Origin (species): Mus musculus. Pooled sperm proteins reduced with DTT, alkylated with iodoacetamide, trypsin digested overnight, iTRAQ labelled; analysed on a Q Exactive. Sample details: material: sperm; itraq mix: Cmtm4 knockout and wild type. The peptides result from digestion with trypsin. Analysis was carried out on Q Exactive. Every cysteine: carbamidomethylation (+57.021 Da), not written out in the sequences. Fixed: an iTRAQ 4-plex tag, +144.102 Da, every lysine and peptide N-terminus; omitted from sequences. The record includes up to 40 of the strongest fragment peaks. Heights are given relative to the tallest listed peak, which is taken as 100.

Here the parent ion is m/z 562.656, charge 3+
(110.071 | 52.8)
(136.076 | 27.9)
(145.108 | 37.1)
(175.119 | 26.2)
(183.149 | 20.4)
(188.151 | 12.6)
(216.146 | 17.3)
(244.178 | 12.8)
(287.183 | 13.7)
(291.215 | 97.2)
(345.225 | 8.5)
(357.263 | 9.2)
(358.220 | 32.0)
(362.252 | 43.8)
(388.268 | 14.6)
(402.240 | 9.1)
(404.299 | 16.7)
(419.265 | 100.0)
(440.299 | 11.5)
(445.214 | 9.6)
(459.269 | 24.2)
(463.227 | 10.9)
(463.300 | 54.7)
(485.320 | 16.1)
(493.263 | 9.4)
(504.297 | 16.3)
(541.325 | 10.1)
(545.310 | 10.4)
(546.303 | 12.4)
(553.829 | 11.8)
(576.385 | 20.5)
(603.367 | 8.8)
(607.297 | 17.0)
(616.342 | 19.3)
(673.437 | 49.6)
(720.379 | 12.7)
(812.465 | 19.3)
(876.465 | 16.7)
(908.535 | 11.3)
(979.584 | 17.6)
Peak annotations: y(1) = 291.215, y(3) = 463.300, imm(H) = 110.071, y(5) = 673.437, y(2) = 362.252, whole tag = 145.108, y(4) = 576.385, b(7)-CH4SO = 812.465, b(7) = 876.465, b(3) = 504.297, b(1) = 244.178, b(3)-CH4SO = 440.299, internal DHPI = 463.227, parent-CH4SO+++ = 541.325, b(2) = 357.263, b(4) = 603.367, y(2)-NH3 = 345.225
Call: VIM[Oxidation]VTGDHPITAK
Assignment confidence: 99%
Could also be: none
Modified residues: oxidation on M3
Chemical formula: C69[13C]6H128N18[15N]2O21S
Intensity explained: 51%
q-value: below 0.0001
Measured neutral mass: 1684.946 Da
Stretches of unproven order: T5-D7